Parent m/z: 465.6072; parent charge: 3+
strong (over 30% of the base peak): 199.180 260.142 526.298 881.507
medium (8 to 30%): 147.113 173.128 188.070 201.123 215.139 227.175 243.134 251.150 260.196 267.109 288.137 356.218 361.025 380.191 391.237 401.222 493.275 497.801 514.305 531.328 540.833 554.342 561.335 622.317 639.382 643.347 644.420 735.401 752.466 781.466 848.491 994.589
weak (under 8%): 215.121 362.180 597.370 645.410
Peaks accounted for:
| m/z | ion |
|---|---|
| 147.113 | y1+ |
| 199.180 | internal LL-CO |
| 215.139 | internal LE-CO |
| 227.175 | internal LL |
| 243.134 | internal LE |
| 251.150 | internal LH |
| 260.142 | a2+ |
| 260.196 | y2+ |
| 267.109 | internal HE |
| 288.137 | b2+ |
| 356.218 | internal LLE |
| 362.180 | internal LHE-H2O |
| 380.191 | internal LHE |
| 401.222 | b3+ |
| 493.275 | internal EILH |
| 497.801 | y8++ |
| 514.305 | b4+ |
| 526.298 | y4+ |
| 554.342 | y9++ |
| 639.382 | y5+ |
| 643.347 | b5+ |
| 752.466 | y6+ |
| 881.507 | y7+ |
| 994.589 | y8+ |
ID: (+43.01)-MLLLEILHEIK
Match probability: 0.99
PTMs: carbamylation on the N-terminus; Formula: C64H111N15O17S; Calculated monoisotopic mass: 1393.8003 Da; Bonds covered: 8 of 10; Protein: ERO1-like protein alpha (ERO1A, Q96HE7); Residues: 342-352; Species: Homo sapiens

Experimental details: The sample originates from Homo sapiens. The sample: strain: NB4; material: cells; medium: RPMI-1640; method: label-free nanoLC-MS/MS, Q Exactive, Top10 HCD. The digest was prepared with trypsin. Fragmentation was done with HCD.